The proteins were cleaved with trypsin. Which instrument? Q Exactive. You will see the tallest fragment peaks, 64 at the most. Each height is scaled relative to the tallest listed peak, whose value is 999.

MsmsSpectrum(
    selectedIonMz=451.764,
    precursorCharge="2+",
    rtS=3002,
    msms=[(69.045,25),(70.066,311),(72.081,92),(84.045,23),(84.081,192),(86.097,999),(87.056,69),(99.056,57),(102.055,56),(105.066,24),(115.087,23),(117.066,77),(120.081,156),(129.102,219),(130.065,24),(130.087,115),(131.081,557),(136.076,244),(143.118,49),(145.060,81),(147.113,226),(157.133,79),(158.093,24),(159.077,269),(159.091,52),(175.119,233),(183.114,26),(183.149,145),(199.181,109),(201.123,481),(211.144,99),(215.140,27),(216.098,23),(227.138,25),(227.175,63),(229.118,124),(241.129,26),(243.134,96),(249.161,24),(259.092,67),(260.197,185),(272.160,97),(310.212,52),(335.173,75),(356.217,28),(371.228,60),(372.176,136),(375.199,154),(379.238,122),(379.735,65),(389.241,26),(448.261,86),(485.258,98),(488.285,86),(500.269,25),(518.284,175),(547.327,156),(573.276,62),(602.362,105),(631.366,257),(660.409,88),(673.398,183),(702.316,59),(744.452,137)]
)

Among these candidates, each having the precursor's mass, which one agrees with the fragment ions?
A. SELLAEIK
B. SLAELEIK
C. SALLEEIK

Candidate C. In terms of matched b and y ions, the counts are 3 for A, 6 for B and 8 for C.

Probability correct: 0.99
Fragment annotation: 147.113 = y1+ +K, 260.197 = y2+ +I, 389.241 = y3+ +E, 518.284 = y4+ +E, 631.366 = y5+ +L, 744.452 = y6+ +L, 159.077 = b2+ +SA, 272.160 = b3+ +L, 129.102 = y1-H2O+, 130.087 = y1-NH3+, 371.228 = y3-H2O+, 500.269 = y4-H2O+, 131.081 = a2+, 356.217 = int LLE, 372.176 = int LEE, 485.258 = int LLEE, 84.045 = imm E-H2O, 84.081 = imm K-NH3, 86.097 = imm L/I, 102.055 = imm E